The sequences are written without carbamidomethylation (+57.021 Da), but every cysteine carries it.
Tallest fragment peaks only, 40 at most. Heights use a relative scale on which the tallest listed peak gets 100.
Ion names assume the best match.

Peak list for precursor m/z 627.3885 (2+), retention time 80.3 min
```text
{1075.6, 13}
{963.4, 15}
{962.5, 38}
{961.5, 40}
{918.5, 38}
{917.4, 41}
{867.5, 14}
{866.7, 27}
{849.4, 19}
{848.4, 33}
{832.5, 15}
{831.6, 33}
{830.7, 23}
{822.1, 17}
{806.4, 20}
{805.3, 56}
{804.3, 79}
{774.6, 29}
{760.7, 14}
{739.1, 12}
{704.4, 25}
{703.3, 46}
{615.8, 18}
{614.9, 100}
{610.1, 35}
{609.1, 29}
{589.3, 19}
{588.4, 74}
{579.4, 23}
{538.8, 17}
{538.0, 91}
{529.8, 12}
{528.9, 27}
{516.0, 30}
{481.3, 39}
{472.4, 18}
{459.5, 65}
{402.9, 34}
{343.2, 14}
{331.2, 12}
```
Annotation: 343.2 y3
Interpretation: TLEELLVLVPK
Estimated probability: 45%
Competing matches: none close
Precursor neutral mass: 1252.762 Da

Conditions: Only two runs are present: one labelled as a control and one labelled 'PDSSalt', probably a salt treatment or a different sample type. enzyme=trypsin. The data were collected using CID fragmentation. The fragment scans are low resolution (about ±0.5 m/z).